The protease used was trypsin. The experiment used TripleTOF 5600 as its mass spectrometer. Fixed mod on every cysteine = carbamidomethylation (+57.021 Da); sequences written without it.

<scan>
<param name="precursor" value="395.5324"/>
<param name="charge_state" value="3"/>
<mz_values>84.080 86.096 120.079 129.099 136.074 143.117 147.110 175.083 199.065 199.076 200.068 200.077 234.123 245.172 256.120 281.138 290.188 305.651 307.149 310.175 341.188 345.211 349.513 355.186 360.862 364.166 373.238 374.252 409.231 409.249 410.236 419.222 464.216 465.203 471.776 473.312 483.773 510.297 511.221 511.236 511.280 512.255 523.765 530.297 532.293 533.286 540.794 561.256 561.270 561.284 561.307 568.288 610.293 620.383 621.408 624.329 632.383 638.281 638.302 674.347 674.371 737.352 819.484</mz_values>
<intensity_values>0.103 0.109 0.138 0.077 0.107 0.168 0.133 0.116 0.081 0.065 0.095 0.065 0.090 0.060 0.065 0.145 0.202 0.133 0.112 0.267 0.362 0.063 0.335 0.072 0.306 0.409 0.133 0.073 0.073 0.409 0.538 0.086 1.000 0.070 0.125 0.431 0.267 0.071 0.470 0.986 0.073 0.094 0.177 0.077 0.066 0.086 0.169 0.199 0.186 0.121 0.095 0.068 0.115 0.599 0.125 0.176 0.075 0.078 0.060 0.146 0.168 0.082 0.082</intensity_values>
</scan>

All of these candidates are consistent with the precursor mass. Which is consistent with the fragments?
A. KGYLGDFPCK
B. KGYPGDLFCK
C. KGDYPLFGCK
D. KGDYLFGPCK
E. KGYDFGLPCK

Candidate C. How many b and y ions match? 2 for A, 2 for B, 10 for C, 3 for D and 3 for E.

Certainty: confident, 99%
Fragment matches: 147.110 -> y1; 307.149 -> y2; 364.166 -> y3; 511.236 -> y4; 256.120 -> y4²⁺; 624.329 -> y5; 464.216 -> b4; 561.270 -> b5; 281.138 -> b5²⁺; 674.347 -> b6; 511.221 -> b9-NH3²⁺; 84.080 -> K-NH3 immonium; 86.096 -> L/I immonium; 120.079 -> F immonium; 136.074 -> Y immonium